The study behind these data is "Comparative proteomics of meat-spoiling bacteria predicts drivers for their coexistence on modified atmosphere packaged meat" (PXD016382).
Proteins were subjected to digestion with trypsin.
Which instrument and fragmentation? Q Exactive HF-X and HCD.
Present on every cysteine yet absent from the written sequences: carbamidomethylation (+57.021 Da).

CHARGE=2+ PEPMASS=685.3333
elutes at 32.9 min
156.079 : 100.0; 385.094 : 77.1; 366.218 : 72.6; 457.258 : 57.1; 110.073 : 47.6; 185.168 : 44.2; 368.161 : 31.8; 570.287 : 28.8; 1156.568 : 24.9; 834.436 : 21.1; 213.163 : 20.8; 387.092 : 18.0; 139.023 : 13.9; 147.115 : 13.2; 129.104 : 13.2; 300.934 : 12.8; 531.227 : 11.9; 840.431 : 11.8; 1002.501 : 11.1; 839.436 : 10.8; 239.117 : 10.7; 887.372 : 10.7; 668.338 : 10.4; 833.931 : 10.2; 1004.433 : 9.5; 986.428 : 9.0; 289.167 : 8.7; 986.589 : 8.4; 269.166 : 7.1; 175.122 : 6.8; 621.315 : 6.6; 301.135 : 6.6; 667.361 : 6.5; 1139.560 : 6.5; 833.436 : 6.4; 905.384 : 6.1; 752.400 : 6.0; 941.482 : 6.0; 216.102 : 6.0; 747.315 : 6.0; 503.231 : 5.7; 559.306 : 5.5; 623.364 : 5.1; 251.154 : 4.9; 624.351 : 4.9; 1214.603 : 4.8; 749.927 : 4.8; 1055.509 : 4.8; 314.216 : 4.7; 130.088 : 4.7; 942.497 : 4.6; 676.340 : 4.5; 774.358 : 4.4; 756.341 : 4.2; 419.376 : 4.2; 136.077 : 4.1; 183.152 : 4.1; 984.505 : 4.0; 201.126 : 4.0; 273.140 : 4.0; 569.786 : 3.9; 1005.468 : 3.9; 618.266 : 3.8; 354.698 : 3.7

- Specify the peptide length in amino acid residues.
  12 residues.

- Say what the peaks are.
  156.08: y1 | 366.22: y3 | 110.07: imm H | 368.16: b3 | 570.29: y10++ | 531.23: b4 | 1002.50: y9 | 839.44: y8 | 887.37: b8-H2O | 1004.43: b9 | 986.43: b9-H2O | 269.17: y2 | 1139.56: y10 | 905.38: b8 | 752.40: y7 | 503.23: a4 | 623.36: y6 | 251.15: y2-H2O | 136.08: imm Y | 618.27: b5

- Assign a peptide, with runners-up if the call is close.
  TEHYSEGTVPLH, probability 0.99